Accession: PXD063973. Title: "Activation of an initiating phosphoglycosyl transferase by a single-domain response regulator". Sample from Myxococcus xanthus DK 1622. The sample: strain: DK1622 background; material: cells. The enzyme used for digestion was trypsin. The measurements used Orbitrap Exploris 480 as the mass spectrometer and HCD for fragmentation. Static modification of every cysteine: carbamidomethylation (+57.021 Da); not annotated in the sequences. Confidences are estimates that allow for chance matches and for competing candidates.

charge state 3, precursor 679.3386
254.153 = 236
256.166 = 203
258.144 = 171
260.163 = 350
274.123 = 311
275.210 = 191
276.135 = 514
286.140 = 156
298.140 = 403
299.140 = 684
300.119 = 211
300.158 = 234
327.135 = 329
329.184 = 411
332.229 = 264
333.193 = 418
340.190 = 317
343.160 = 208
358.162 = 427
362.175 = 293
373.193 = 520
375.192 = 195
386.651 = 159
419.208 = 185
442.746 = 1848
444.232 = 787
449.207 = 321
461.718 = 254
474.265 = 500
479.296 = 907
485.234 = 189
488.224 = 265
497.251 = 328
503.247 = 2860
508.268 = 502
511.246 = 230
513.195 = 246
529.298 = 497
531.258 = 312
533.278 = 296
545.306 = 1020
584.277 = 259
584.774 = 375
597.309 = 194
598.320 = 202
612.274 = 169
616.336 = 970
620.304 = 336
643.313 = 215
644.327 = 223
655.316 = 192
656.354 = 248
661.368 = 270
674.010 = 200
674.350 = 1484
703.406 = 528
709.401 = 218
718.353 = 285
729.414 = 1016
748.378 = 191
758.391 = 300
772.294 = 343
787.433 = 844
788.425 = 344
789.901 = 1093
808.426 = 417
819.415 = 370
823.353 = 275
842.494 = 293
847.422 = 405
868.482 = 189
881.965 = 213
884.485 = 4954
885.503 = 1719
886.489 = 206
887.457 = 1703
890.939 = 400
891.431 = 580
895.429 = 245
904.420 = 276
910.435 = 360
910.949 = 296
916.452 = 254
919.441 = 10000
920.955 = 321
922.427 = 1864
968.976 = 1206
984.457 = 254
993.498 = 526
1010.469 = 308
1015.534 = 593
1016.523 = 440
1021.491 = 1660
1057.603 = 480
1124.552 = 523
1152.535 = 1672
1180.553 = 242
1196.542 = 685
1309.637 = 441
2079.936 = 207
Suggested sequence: none found